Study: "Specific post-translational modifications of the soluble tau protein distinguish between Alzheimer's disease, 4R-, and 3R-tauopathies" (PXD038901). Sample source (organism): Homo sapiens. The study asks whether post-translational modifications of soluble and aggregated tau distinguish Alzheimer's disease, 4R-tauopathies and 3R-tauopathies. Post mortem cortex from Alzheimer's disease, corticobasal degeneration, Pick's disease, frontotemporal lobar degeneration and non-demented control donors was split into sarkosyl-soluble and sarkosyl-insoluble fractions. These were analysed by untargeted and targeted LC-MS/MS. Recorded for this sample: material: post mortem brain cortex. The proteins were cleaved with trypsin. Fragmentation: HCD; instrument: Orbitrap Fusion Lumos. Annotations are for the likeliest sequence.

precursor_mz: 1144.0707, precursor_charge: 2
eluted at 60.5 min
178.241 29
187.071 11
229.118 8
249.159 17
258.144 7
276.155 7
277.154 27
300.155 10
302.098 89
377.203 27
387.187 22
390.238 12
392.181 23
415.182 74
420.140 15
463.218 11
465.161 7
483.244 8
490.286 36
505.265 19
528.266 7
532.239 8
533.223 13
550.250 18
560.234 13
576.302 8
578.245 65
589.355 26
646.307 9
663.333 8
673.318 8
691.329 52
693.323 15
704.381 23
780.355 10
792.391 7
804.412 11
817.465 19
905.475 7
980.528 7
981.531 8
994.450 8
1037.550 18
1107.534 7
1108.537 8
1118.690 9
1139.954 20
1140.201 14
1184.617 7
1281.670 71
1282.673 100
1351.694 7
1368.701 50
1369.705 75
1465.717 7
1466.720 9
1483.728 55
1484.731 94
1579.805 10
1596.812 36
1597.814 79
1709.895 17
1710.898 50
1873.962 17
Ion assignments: 187.071 [b2] | 229.118 [internal DL] | 249.159 [internal LY-CO] | 258.144 [y2-H2O] | 276.155 [y2] | 277.154 [internal LY] | 300.155 [internal ADL] | 302.098 [b3] | 377.203 [y3] | 387.187 [a4] | 390.238 [internal LYL] | 392.181 [internal DLY] | 415.182 [b4] | 463.218 [internal ADLY] | 490.286 [y4] | 505.265 [internal DLYL] | 550.250 [a5] | 560.234 [b5-H2O] | 578.245 [b5] | 589.355 [y5] | 663.333 [a6] | 673.318 [b6-H2O] | 691.329 [b6] | 693.323 [internal PFGYLD] | 704.381 [y6] | 804.412 [b7] | 817.465 [y7] | 980.528 [y8] | 981.531 [y8 isotope] | 1037.550 [y9] | 1184.617 [y10] | 1281.670 [y11] | 1282.673 [y11 isotope] | 1368.701 [y12] | 1369.705 [y12 isotope] | 1465.717 [y13-H2O] | 1466.720 [y13-H2O isotope] | 1483.728 [y13] | 1484.731 [y13 isotope] | 1596.812 [y14] | 1709.895 [y15]
Interpretation: DADLYLLDSPFGYLDVLTEK [firm, 99%]
PTMs: none; Molecular formula: C106H159N21O35; Calculated monoisotopic mass: 2286.1307 Da; Explained intensity: 77%; Bonds covered: 17 of 19; Species: Homo sapiens